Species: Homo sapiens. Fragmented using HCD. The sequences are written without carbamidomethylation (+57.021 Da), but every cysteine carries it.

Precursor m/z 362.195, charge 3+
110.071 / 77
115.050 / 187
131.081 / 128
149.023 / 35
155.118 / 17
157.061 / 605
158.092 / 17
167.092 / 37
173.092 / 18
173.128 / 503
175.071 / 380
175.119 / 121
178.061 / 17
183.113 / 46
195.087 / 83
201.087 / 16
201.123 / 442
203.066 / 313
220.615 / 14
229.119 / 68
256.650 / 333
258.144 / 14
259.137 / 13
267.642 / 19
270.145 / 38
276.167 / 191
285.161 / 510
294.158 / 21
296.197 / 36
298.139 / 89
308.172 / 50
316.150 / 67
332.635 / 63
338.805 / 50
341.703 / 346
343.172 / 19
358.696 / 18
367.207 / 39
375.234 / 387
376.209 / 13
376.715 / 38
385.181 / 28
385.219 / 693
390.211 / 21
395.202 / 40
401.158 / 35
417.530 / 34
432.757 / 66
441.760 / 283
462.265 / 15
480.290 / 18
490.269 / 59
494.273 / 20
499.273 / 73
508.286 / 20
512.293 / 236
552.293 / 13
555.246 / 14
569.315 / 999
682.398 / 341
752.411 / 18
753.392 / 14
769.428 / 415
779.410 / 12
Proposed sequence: SDLSLGHVTR [almost certain]
Mods: none; Share of listed intensity explained: 82%; Cleavages seen: 9 of 9; Species: Homo sapiens; Observed mass: 1083.563 Da; Order taken from the database: none
Matched peaks:
mz,ion
569.315,y5
385.219,y7^2
285.161,y5^2
173.128,int(LS-28)
201.123,int(LS)
769.428,y7
375.234,y3
175.071,a2
341.703,y6^2
682.398,y6
256.650,y4^2
203.066,b2
441.760,y8^2
512.293,y4
276.167,y2
175.119,y1
298.139,b3-18
195.087,int(GH)
110.071,H immonium
499.273,y9^2
229.119,int(DL)
316.150,b3
432.757,y8-18^2
490.269,y9-18^2
308.172,int(LGH)
183.113,int(LS-18)
395.202,int(SLGH)
167.092,int(GH-28)
294.158,int(GHV)
752.411,y7-17
158.092,y1-17
258.144,int(SLG)
259.137,y2-17
552.293,y5-17